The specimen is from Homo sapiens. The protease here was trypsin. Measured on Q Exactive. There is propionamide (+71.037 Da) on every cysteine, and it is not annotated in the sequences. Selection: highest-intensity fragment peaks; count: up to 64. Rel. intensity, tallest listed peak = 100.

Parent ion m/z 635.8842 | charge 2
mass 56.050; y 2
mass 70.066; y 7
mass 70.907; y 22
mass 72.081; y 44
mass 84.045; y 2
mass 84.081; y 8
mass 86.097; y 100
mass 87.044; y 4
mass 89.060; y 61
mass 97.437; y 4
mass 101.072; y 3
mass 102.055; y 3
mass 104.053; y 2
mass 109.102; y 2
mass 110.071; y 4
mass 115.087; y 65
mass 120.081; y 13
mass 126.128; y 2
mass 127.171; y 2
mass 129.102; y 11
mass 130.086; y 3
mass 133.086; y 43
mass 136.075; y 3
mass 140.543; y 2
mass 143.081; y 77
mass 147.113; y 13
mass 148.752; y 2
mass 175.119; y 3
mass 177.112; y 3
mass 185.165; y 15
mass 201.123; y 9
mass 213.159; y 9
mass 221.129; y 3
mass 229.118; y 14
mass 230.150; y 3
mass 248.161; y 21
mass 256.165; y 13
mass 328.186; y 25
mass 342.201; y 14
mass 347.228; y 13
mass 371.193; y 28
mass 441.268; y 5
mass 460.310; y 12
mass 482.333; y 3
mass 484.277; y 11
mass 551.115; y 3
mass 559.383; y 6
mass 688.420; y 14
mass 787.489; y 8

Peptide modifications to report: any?
Yes. What should be reported: carbamylation on the N-terminus.

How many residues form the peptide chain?
11 residues long.

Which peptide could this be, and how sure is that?
[+43.0058]-VLDLVEVLVTK - 0.90

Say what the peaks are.
- y1, 147.113
- y2, 248.161
- y3, 347.228
- y4, 460.310
- y5, 559.383
- y6, 688.420
- y7, 787.489
- b1, 143.081
- b2, 256.165
- b3, 371.193
- b4, 484.277
- y1-18, 129.102
- y1-17, 130.086
- y2-18, 230.150
- a1, 115.087
- internal-LV-28, 185.165
- internal-VT, 201.123
- internal-LV, 213.159
- internal-LD, 229.118
- internal-DLV, 328.186
- internal-LDL, 342.201
- internal-LDLV, 441.268
- immonium V, 72.081
- immonium E-18, 84.045
- immonium K-17, 84.081
- immonium L/I, 86.097
- immonium E, 102.055

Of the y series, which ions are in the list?
y1, y2, y3, y4, y5, y6 and y7.